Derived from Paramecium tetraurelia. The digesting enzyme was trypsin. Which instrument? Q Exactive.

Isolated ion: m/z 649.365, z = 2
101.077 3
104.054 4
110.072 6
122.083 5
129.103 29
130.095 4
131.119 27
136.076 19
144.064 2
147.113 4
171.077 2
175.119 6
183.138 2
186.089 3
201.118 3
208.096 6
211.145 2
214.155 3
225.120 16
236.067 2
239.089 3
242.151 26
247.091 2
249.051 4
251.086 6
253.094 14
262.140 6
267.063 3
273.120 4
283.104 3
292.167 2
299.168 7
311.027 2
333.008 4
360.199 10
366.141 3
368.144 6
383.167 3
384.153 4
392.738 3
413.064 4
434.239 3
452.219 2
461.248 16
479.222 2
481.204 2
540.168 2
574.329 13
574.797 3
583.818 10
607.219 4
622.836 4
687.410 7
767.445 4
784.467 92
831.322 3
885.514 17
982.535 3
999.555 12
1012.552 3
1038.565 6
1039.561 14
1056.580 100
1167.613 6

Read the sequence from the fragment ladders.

Given a precursor m/z of 649.365 and a charge of 2+, the neutral mass equals 1296.715 Da.

The y ladder begins at 19.018 (water plus a proton) and is read from the C-terminus:
y1 175.119: +156.101 = R
y3 360.199: +185.080 = a gap, perhaps A + N, or G + Q
y4 461.248: +101.049 = T
y5 574.329: +113.081 = L/I
y6 687.410: +113.081 = L/I
y7 784.467: +97.057 = P
y8 885.514: +101.047 = T
y9 999.555: +114.041 = N
y10 1056.580: +57.025 = G
Whole peptide (MH+) minus the last y ion: 241.14 = a gap, perhaps L/I + Q

From a start of one proton (1.007), the b ions read from the N-terminal end:
b2 242.151: +241.144 = a gap, perhaps L/I + Q
b3 299.168: +57.017 = G

That gives {241.144}GNTPLLT{185.080}R; these steps do not settle the rest. L is written for L/I.

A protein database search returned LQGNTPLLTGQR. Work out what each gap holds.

- LQ: calculated 241.143, observed 241.144
- GQ: calculated 185.080, observed 185.080
The peptide's calculated mass is 1296.715 Da.

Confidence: firm
Peaks accounted for:
y1 175.119
int QG 186.089
int PL 211.145
a2 214.155
b2-NH3 225.120
b2 242.151
int GNT 273.120
b3 299.168
y3 360.199
y7^2 392.738
y4 461.248
y5 574.329
y11-H2O^2 583.818
y6 687.410
y7-NH3 767.445
y7 784.467
y8 885.514
y9-NH3 982.535
y9 999.555
y10-H2O 1038.565
y10-NH3 1039.561
y10 1056.580
y11-NH3 1167.613